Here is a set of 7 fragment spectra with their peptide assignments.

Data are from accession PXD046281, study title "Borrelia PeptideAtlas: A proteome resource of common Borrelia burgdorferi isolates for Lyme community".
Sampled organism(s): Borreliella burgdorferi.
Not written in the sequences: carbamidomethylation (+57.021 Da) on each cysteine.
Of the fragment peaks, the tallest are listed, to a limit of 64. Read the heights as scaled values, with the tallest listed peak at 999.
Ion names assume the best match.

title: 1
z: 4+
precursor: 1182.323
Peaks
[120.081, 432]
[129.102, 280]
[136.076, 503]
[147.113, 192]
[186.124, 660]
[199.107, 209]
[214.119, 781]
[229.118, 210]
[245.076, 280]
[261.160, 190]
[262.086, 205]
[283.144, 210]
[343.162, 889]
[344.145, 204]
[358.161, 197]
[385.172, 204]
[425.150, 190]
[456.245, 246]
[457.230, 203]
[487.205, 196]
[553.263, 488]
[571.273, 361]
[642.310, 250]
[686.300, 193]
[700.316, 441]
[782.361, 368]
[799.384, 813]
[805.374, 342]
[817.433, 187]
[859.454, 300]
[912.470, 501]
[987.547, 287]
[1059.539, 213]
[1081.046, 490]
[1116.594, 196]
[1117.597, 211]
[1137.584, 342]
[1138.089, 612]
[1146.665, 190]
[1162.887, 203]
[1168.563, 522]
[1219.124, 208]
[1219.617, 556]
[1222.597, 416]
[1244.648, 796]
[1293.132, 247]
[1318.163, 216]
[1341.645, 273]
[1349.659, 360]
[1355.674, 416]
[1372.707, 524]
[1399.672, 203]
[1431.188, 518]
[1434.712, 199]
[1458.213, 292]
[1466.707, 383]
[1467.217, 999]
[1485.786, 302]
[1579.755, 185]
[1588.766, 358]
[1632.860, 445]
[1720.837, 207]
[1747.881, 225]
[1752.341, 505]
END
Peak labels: 147.113 is y1 +K; 859.454 is y7; 987.547 is y8 +K; 1116.594 is y9 +E; 1244.648 is y11 +GA; 1372.707 is y12 +Q; 1485.786 is y13 +L; 1632.860 is y14 +F; 1747.881 is y15 +D; 1081.046 is y19++; 1137.584 is y20++ +I; 1219.124 is y21++ +Y; 1349.659 is y23++ +NM[+15.9949]; 1431.188 is y24++ +Y; 1466.707 is y25++ +A; 214.119 is b2 +NV; 343.162 is b3 +E; 456.245 is b4 +I; 571.273 is b5 +D; 700.316 is b6 +E; 799.384 is b7 +V; 912.470 is b8 +I; 1059.539 is b9 +F; 1222.597 is b10 +Y; 129.102 is y1-H2O; 1355.674 is y12-NH3; 1434.712 is y25-CH4SO++; 1579.755 is y28-NH3++; 553.263 is b5-H2O; 782.361 is b7-NH3; 1588.766 is b14-H2O; 186.124 is a2; 199.107 is internal-PT; 229.118 is internal-VE; 245.076 is internal-DE; 261.160 is internal-IF; 262.086 is internal-NM[+15.9949]; 344.145 is internal-DEV; 358.161 is internal-EID; 385.172 is internal-PTEG; 425.150 is internal-YNM[+15.9949]; 457.230 is internal-VEID; 487.205 is internal-EIDE; 120.081 is imm F; 136.076 is imm Y; 1117.597 is y9 13C; 1138.089 is y20++ 13C; 1219.617 is y21++ 13C; 1467.217 is y25++ 13C
Proposed sequence: NVEIDEVIFYPTEGSVAYNM[+15.9949]YINGELDFLQGAEKNNLEEIK picked at isotope +2 - 95%
Modifications: oxidation on M20
Chemical formula: C211H319N49O72S
Matched intensity: 82%

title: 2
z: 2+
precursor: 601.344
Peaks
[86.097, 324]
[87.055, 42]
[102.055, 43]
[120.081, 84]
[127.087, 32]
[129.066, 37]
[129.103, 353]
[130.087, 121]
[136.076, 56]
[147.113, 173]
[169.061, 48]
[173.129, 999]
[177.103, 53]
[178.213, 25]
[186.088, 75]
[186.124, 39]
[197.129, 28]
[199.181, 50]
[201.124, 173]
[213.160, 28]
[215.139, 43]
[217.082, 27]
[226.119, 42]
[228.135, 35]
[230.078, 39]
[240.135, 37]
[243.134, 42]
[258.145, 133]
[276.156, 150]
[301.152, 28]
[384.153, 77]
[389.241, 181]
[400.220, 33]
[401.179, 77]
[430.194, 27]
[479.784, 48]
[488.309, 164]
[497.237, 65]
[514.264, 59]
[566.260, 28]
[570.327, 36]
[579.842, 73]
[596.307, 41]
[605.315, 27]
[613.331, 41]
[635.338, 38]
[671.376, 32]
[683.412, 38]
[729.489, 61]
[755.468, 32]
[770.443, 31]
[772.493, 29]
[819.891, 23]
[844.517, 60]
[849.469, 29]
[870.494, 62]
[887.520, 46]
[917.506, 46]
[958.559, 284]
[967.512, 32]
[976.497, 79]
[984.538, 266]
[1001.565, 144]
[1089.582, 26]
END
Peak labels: 147.113 is y1 +K; 276.156 is y2 +E; 389.241 is y3 +I; 488.309 is y4 +V; 729.489 is y6 +KI; 844.517 is y7 +D; 958.559 is y8 +N; 479.784 is y8++; 243.134 is b2 +[+42.0106]-SI; 129.103 is y1-H2O; 130.087 is y1-NH3; 258.145 is y2-H2O; 102.055 is a1; 215.139 is a2; 86.097 is imm L/I; 87.055 is imm N
Proposed sequence: [+42.0106]-SINDKIVIEK picked at isotope +1 - 90%
Modifications: acetylation on the N-terminus
Chemical formula: C53H93N13O18
Matched intensity: 39%

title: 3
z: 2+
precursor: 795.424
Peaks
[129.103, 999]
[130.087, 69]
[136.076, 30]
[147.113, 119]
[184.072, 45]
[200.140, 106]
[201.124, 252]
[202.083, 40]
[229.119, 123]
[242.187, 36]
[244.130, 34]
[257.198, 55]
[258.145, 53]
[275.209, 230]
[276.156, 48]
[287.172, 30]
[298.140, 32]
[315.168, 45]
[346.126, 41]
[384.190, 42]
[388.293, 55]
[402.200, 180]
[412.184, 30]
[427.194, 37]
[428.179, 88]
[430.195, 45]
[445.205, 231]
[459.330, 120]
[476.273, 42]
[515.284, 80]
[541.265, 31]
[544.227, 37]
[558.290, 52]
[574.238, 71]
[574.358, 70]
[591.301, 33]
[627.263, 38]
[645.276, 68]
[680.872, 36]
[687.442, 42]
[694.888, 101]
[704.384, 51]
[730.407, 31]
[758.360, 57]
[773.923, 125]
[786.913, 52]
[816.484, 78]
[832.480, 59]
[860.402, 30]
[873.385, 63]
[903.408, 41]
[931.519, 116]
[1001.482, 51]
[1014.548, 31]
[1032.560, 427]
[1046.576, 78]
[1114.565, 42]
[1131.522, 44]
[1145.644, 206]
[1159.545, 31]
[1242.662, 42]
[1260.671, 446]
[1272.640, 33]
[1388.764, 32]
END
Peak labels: 147.113 is y1 +K; 275.209 is y2 +K; 388.293 is y3 +I; 459.330 is y4 +A; 574.358 is y5 +D; 687.442 is y6 +I; 816.484 is y7 +E; 931.519 is y8 +D; 1032.560 is y9 +T; 1145.644 is y10 +I; 1260.671 is y11 +D; 1388.764 is y12 +K; 694.888 is y12++; 730.407 is y13++ +A; 129.103 is y1-H2O; 130.087 is y1-NH3; 257.198 is y2-H2O; 1014.548 is y9-H2O; 1242.662 is y11-H2O; 315.168 is internal-AKD; 346.126 is internal-TDE
Proposed sequence: [+42.0106]-SAKDITDEIDAIKK picked at isotope +1 - 99%
Modifications: acetylation on the N-terminus
Chemical formula: C68H117N17O26
Matched intensity: 55%

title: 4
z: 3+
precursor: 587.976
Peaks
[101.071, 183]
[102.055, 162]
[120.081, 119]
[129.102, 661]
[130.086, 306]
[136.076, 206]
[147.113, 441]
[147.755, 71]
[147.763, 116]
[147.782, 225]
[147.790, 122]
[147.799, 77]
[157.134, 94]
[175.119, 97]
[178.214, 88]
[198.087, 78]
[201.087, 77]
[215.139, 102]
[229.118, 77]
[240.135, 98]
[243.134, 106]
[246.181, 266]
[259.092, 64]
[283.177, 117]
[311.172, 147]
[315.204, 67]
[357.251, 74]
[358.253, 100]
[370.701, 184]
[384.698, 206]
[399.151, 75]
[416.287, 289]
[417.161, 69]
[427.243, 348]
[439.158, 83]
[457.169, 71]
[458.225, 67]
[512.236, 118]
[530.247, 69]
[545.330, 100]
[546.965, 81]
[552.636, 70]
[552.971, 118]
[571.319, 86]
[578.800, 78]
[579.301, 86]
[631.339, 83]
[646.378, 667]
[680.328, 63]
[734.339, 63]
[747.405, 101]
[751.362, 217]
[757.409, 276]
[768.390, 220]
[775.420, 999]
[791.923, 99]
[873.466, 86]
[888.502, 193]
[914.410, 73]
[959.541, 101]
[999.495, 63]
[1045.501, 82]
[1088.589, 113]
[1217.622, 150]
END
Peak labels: 147.113 is y1 +K; 246.181 is y2 +V; 416.287 is y4 +GI; 545.330 is y5 +E; 646.378 is y6 +T; 775.420 is y7 +E; 888.502 is y8 +I; 959.541 is y9 +A; 1088.589 is y10 +E; 1217.622 is y11 +E; 129.102 is y1-H2O; 130.086 is y1-NH3; 757.409 is y7-H2O; 417.161 is internal-ETEG; 458.225 is internal-KEEA; 102.055 is imm E
Proposed sequence: [+42.0106]-M[+15.9949]NIKEEAIETEGIVK - 90%
Modifications: acetylation on the N-terminus and oxidation on M1
Chemical formula: C75H128N18O28S
Matched intensity: 48%

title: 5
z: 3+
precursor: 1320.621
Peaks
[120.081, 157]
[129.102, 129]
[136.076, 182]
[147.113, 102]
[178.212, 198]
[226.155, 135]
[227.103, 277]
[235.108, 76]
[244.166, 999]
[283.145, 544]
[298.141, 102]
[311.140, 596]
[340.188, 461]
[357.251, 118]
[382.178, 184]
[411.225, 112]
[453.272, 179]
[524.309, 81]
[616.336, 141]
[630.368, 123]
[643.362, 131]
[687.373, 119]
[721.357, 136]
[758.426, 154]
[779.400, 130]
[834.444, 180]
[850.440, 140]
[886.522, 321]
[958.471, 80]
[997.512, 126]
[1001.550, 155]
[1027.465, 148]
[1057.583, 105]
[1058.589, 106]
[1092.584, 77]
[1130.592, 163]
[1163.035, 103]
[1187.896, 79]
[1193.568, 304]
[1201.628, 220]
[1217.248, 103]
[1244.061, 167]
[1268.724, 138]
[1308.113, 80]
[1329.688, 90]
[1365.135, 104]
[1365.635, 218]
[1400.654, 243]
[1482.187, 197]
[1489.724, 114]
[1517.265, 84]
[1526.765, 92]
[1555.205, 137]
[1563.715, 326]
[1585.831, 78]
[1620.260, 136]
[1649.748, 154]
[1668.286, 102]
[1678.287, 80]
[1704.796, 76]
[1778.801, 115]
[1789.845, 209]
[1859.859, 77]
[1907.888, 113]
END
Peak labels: 147.113 is y1 +K; 244.166 is y2 +P; 357.251 is y3 +L; 630.368 is y5 +CL; 758.426 is y7 +GA; 886.522 is y8 +K; 1001.550 is y9 +D; 1130.592 is y10 +E; 1201.628 is y11 +A; 1329.688 is y12 +Q; 1489.724 is y13 +C; 1649.748 is y14 +C; 1778.801 is y15 +E; 1027.465 is y17++ +FQ; 1244.061 is y21++; 1308.113 is y22++ +K; 1365.135 is y23++ +N; 1400.654 is y24++ +A; 1482.187 is y25++ +Y; 1563.715 is y26++ +Y; 1620.260 is y27++ +L; 1789.845 is y30++ +PEL; 1193.568 is y30+++; 1217.248 is y31+++ +A; 311.140 is b2 +FY; 382.178 is b3 +A; 721.357 is b6 +PEL; 834.444 is b7 +L; 997.512 is b8 +Y; 129.102 is y1-H2O; 226.155 is y2-H2O; 1555.205 is y26-NH3++; 1668.286 is y28-NH3++; 283.145 is a2; 227.103 is internal-PE; 235.108 is internal-YA; 298.141 is internal-APE; 340.188 is internal-PEL; 411.225 is internal-APEL; 453.272 is internal-PELL; 616.336 is internal-PELLY; 779.400 is internal-PELLYY; 120.081 is imm F; 136.076 is imm Y; 1365.635 is y23++ 13C
Proposed sequence: FYAPELLYYANKYNGVFQECCQAEDKGACLLPK - 99%
Modifications: only the fixed ones
Chemical formula: C179H263N43O53S3
Matched intensity: 82%

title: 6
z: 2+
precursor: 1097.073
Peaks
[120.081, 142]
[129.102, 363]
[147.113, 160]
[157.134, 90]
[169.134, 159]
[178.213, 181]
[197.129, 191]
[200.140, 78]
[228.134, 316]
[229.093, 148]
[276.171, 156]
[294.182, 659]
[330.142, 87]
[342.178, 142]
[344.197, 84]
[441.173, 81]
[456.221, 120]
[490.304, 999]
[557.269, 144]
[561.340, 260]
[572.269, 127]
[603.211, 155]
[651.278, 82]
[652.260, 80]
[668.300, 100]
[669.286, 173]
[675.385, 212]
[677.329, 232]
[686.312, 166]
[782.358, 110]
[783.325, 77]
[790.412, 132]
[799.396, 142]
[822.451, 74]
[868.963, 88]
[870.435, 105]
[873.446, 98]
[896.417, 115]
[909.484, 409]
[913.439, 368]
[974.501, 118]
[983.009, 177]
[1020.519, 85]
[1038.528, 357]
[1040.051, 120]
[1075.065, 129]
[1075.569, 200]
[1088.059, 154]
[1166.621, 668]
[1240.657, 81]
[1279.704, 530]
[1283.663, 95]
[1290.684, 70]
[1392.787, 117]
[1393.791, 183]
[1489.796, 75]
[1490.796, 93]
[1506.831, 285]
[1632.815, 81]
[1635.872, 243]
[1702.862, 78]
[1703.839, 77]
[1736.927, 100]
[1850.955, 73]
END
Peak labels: 147.113 is y1 +K; 294.182 is y2 +F; 490.304 is y4 +PV; 561.340 is y5 +A; 675.385 is y6 +N; 822.451 is y7 +F; 909.484 is y8 +S; 1038.528 is y9 +E; 1166.621 is y10 +K; 1279.704 is y11 +I; 1392.787 is y12 +I; 1506.831 is y13 +N; 1635.872 is y14 +E; 1736.927 is y15 +T; 868.963 is y15++; 1850.955 is y16 +N; 1040.051 is y18++ +IN[+0.9840]; 686.312 is b6; 913.439 is b8 +NI; 1283.663 is b11 +IKE; 129.102 is y1-H2O; 276.171 is y2-H2O; 1020.519 is y9-H2O; 1489.796 is y13-NH3; 974.501 is y17-H2O++; 668.300 is b6-H2O; 669.286 is b6-NH3; 783.325 is b7-NH3; 677.329 is b12-NH3++; 1088.059 is precursor-NH3++; 169.134 is internal-PV-CO; 197.129 is internal-PV; 200.140 is internal-NI-CO; 228.134 is internal-NI; 344.197 is internal-PVF; 120.081 is imm F; 1393.791 is y12 13C; 1490.796 is y13-NH3 13C
Proposed sequence: [+42.0106]-AIN[+0.9840]NTENIIKESFNAPVFK picked at isotope +1 - 95%
Modifications: acetylation on the N-terminus and deamidation on N3
Chemical formula: C99H154N24O32
Matched intensity: 74%

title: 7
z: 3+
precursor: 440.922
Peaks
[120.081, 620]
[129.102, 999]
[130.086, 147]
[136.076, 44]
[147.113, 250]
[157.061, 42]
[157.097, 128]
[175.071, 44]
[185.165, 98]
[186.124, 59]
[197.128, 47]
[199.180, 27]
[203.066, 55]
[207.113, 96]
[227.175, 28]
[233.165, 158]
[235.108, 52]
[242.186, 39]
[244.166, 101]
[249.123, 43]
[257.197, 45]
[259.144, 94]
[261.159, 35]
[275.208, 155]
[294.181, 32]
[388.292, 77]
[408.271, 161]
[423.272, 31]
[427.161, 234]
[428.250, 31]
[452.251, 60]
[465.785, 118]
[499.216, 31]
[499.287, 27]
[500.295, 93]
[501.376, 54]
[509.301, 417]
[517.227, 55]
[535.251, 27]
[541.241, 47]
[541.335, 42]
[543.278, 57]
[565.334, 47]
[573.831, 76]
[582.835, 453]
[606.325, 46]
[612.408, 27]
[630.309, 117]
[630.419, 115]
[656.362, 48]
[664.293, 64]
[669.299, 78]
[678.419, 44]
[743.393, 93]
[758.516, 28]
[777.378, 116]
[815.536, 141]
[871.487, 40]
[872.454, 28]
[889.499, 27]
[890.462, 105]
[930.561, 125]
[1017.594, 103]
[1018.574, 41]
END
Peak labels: 147.113 is y1 +K; 275.208 is y2 +K; 388.292 is y3 +I; 501.376 is y4 +I; 630.419 is y5 +E; 758.516 is y6 +K; 815.536 is y7 +G; 408.271 is y7++; 930.561 is y8 +D; 465.785 is y8++; 1017.594 is y9 +S; 509.301 is y9++; 582.835 is y10++ +F; 129.102 is y1-H2O; 130.086 is y1-NH3; 257.197 is y2-H2O; 612.408 is y5-H2O; 500.295 is y9-H2O++; 573.831 is y10-H2O++; 175.071 is internal-SD-CO; 186.124 is internal-GK; 199.180 is internal-II-CO; 203.066 is internal-SD; 207.113 is internal-FS-CO; 227.175 is internal-II; 235.108 is internal-FS; 242.186 is internal-IK; 428.250 is internal-GKEI; 120.081 is imm F
Proposed sequence: [+42.0106]-LFSDGKEIIKK picked at isotope +1 - 99%
Modifications: acetylation on the N-terminus
Chemical formula: C61H102N14O18
Matched intensity: 67%